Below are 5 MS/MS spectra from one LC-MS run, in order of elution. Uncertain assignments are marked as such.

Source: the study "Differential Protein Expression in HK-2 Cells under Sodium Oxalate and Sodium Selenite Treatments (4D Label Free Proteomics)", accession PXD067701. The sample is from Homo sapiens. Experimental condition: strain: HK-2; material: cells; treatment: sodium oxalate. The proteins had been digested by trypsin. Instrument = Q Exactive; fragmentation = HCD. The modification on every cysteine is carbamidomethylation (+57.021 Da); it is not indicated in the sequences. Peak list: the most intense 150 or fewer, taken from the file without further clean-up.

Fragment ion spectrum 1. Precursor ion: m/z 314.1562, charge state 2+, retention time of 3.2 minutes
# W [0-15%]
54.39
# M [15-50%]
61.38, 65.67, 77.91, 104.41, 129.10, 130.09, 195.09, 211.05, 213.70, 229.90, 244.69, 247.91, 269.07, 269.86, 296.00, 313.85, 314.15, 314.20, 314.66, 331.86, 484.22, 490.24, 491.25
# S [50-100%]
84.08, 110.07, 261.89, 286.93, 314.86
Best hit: HGGSGGR
Conf.: 35%
Alternative assignments: none in contention
Marked peaks: 110.07: Imm-H; 490.24: y6; 195.09: b2; 314.15: p++

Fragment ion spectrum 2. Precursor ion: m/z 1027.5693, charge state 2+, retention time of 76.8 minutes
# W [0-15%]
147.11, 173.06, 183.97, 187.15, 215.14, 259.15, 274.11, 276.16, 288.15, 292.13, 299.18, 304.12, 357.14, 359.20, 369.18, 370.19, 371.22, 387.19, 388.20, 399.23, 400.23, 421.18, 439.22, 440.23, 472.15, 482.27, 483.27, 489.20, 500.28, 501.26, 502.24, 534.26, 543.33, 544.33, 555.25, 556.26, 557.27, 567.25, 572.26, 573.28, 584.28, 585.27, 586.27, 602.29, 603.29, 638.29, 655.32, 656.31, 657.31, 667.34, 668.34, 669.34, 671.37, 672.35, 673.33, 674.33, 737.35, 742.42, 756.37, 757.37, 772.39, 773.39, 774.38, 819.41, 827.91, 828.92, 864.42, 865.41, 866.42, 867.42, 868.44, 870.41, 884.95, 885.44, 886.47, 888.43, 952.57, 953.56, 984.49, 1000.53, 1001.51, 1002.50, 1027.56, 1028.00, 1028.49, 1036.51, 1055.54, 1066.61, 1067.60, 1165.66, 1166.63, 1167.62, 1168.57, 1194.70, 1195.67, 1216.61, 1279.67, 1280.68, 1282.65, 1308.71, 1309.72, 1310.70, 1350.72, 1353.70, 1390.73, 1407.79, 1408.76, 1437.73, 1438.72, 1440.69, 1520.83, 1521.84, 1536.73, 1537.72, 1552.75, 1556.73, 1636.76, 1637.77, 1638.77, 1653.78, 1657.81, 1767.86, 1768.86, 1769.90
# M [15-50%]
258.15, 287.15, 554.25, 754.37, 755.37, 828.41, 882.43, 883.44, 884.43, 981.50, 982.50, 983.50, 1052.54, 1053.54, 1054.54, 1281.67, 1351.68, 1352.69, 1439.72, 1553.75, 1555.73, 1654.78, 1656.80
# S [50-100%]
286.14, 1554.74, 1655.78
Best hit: YQELLVNQNPIAQPLASR
Conf.: 65%
Alternative assignments: none in contention
Marked peaks: 1308.71: y12; 952.57: y9; 543.33: y5; 1027.56: p++; 1407.79: y13; 1309.72: y12 iso1; 1066.61: y10; 671.37: y6; 421.18: b3; 292.13: b2; 1520.83: y14; 742.42: y7; 534.26: b4; 544.33: y5 iso1; 1521.84: y14 iso1

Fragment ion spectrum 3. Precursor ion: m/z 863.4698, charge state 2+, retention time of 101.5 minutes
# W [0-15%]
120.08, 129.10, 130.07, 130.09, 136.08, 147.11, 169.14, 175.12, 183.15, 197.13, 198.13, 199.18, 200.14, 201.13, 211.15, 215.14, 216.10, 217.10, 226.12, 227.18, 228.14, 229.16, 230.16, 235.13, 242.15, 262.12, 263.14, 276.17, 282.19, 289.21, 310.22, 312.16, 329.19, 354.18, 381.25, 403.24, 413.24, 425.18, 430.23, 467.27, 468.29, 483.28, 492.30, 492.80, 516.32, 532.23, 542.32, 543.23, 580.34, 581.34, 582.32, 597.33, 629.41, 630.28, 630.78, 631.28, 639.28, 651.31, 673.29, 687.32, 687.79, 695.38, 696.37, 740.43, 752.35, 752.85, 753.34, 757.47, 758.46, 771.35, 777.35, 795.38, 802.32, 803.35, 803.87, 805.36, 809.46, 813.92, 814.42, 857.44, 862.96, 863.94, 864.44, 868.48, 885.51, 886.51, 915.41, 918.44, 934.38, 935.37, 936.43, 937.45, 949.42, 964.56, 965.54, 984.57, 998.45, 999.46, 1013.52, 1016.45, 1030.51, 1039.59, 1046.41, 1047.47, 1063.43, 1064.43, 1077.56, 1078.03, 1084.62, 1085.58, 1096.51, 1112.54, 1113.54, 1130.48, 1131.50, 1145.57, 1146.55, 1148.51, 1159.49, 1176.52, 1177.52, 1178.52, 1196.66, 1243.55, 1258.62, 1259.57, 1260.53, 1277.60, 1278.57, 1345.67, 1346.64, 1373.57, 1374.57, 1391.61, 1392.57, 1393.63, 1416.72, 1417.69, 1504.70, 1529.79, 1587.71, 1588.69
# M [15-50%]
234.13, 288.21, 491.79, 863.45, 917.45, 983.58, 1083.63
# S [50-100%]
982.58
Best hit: VPIASIDIPSGWDVEK
Conf.: 80%
Alternative assignments: none in contention
Marked peaks: 917.45: y8; 197.13: b2; 1145.57: y10; 1416.72: y13; 918.44: y8 iso1; 1345.67: y12; 310.22: b3; 169.14: a2; 147.11: y1; 1013.52: y9-NH3; 129.10: y1-H2O; 381.25: b4; 468.29: b5; 130.09: y1-NH3; 1529.79: y14

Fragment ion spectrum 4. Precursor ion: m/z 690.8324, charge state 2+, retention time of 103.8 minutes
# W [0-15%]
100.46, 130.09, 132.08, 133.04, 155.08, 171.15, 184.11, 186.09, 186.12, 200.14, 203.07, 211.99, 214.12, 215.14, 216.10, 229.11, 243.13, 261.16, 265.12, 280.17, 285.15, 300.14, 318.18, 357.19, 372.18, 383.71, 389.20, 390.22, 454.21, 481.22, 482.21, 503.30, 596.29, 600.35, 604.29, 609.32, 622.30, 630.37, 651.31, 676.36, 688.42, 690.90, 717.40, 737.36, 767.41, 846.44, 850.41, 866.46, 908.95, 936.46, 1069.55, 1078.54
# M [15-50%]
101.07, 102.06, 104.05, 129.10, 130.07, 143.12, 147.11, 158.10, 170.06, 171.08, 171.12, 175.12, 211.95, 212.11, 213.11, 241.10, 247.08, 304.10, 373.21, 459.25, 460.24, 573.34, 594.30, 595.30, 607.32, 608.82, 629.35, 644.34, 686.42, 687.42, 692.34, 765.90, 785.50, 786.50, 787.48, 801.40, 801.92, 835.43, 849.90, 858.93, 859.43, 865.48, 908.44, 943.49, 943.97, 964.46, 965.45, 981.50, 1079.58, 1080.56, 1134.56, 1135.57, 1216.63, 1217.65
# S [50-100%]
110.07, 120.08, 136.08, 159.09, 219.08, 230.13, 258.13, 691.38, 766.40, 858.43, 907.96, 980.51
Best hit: DMGLEDLFSPEK
Conf.: 90%
Alternative assignments: none in contention
Intensity explained: 17%; Cleavages seen: 8 of 11
Marked peaks: 120.08: Imm-F; 219.08: a2; 304.10: b3; 1134.56: y10; 129.10: y1-H2O; 460.24: y4; 373.21: y3; 964.46: y8; 1135.57: y10 iso1; 247.08: b2; 102.06: Imm-E; 147.11: y1; 607.32: y5; 835.43: y7; 104.05: Imm-M; 130.09: y1-NH3

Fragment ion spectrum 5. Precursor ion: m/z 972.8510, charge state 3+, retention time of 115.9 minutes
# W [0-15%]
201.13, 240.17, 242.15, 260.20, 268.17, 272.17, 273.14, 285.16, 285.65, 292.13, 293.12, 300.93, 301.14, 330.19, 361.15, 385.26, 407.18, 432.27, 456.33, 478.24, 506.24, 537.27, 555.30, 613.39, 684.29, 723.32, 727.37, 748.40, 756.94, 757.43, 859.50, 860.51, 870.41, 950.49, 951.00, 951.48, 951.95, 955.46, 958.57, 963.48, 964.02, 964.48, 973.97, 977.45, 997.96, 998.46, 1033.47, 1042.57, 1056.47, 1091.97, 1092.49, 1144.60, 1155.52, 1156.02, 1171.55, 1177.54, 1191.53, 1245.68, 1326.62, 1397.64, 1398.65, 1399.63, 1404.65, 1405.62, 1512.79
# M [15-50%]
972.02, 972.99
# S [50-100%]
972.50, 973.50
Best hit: YGGPPPDSVYSGVQPGIGTEVFVGK(+43.01)IPR
Conf.: 40%
Alternative assignments: none in contention
Marked peaks: 1404.65: b14; 859.50: y7; 1245.68: y11; 756.94: y14++; 613.39: y5; 1177.54: b12; 272.17: y2; 268.17: int(PGI); 684.29: b7; 958.57: y8; 1033.47: b10; 860.51: y7 iso1; 870.41: b9; 385.26: y3